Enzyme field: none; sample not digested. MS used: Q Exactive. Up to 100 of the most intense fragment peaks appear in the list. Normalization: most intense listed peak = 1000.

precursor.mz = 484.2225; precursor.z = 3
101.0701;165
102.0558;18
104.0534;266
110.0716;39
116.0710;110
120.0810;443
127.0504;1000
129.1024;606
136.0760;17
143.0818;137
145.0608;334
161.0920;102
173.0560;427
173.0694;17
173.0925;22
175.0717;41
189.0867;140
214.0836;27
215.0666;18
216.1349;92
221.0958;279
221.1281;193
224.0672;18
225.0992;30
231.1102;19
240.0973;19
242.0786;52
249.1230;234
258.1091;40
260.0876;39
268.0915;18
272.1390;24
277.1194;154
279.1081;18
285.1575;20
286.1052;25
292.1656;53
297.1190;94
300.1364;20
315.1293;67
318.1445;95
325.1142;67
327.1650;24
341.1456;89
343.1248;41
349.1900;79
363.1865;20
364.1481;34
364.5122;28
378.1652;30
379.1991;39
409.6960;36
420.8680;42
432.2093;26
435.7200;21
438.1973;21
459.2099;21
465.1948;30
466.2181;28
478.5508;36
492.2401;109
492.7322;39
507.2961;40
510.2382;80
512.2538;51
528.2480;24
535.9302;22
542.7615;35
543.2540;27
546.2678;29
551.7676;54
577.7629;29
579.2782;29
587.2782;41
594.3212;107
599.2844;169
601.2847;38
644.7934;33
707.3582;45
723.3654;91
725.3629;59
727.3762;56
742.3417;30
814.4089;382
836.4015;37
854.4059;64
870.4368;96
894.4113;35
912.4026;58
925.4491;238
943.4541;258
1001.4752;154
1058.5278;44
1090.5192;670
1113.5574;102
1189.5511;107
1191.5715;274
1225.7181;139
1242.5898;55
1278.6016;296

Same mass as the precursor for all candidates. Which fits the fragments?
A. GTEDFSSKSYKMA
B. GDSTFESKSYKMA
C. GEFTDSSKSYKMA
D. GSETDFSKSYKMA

B, i.e. GDSTFESKSYKMA. Matching b and y ions: 6 for A, 12 for B, 6 for C and 7 for D.

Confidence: 99%
Peak labels:
- 102.0558: imm. E
- 104.0534: imm. M
- 120.0810: imm. F
- 136.0760: imm. Y
- 145.0608: a2
- 161.0920: internal ST-CO
- 173.0560: b2
- 189.0867: internal ST
- 216.1349: internal SK
- 221.0958: y2
- 221.1281: internal TF-CO
- 231.1102: internal TF-H2O
- 242.0786: b3-H2O
- 249.1230: internal TF
- 260.0876: b3
- 277.1194: internal FE
- 292.1656: internal YK
- 343.1248: b4-H2O
- 349.1900: y3
- 364.1481: internal FES
- 378.1652: internal TFE
- 379.1991: internal KSY
- 432.2093: internal ESKS
- 465.1948: internal STFE
- 478.5508: prec-NH3 3+
- 510.2382: internal SYKM
- 512.2538: y4
- 587.2782: y10-H2O 2+
- 599.2844: y5
- 727.3762: y6
- 814.4089: y7
- 925.4491: y8-H2O
- 943.4541: y8
- 1090.5192: y9
- 1191.5715: y10
- 1278.6016: y11